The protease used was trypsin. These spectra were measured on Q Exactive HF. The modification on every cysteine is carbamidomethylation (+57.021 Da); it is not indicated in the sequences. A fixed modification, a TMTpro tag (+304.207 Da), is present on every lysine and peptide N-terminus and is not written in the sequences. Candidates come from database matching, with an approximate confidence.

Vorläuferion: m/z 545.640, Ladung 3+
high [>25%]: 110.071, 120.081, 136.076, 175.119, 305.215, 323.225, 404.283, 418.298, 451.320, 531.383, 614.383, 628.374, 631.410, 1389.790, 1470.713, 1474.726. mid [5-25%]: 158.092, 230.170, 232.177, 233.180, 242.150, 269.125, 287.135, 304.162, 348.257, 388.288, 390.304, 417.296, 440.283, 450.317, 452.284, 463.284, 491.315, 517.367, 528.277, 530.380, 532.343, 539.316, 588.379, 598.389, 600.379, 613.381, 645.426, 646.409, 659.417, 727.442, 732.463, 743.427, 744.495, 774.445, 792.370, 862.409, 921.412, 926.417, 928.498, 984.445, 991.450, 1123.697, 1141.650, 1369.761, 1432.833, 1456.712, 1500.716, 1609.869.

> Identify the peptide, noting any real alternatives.
LLNSCEYK [secure]

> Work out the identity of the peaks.
y1 at 451.320; Imm-Y at 136.076; b1 at 418.298; tag ion at 305.215; y2 at 614.383; b2 at 531.383; b3 at 645.426; y3 at 743.427; b4 at 732.463; a1 at 390.304

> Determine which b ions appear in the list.
b1, b2, b3 and b4.